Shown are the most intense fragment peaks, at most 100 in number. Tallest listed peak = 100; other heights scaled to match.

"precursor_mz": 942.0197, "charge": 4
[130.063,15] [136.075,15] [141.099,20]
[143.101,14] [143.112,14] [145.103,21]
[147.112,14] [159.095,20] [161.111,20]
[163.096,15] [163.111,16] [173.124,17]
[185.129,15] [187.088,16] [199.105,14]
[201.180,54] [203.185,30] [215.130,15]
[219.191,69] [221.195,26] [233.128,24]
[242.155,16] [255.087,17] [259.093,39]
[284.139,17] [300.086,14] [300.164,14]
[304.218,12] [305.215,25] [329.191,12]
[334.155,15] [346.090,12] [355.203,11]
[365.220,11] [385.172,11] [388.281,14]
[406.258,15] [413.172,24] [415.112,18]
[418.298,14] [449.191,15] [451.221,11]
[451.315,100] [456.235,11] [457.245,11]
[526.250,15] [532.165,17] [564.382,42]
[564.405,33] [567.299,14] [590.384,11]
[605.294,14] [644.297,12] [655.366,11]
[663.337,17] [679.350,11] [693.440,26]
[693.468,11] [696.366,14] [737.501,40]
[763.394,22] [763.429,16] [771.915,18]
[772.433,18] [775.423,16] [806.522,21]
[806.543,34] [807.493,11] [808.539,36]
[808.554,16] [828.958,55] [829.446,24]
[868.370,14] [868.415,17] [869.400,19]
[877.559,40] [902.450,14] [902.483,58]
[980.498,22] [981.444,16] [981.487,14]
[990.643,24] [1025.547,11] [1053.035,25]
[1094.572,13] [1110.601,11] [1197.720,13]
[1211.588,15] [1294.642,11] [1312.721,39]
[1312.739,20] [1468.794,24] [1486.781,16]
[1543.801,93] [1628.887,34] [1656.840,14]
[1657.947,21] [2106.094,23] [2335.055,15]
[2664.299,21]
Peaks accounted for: {"immonium Y": 136.075, "immonium W": 159.095, "y1": 451.315, "y2": 564.405, "y3": 693.440, "b1": 737.501, "b9-H2O++": 763.394, "y4": 806.522, "b2": 808.554, "b10++": 828.958, "y5": 877.559, "b11++": 902.483, "y6": 990.643, "b13++": 1053.035, "b5": 1197.720, "b18-NH3++": 1294.642, "b6": 1312.739, "b8-H2O": 1468.794, "b8": 1486.781, "b9": 1543.801}
Possible sequences: {"(itraq8)-K(itraq8)APYEDSSGIFWDNDSLAGLLALELK(itraq8)": "99%"}
Theoretical neutral mass: 3764.0441 Da
Precursor mass error: +1.5 ppm
Explained intensity: 31%
Cleavages seen: 15 of 25
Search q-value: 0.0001
Precursor neutral mass: 3764.050 Da
Residues whose order the peaks leave open: P3-E5, W12-D13, N14-L20

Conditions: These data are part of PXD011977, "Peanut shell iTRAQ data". The sample was sourced from Arachis hypogaea. Sample details: run type: fraction series; material: shell; extract: high-pH reversed-phase peptide fraction; itraq channels: mixed treatment conditions. Peptides were produced with trypsin as the protease. Source instrument: TripleTOF 5600.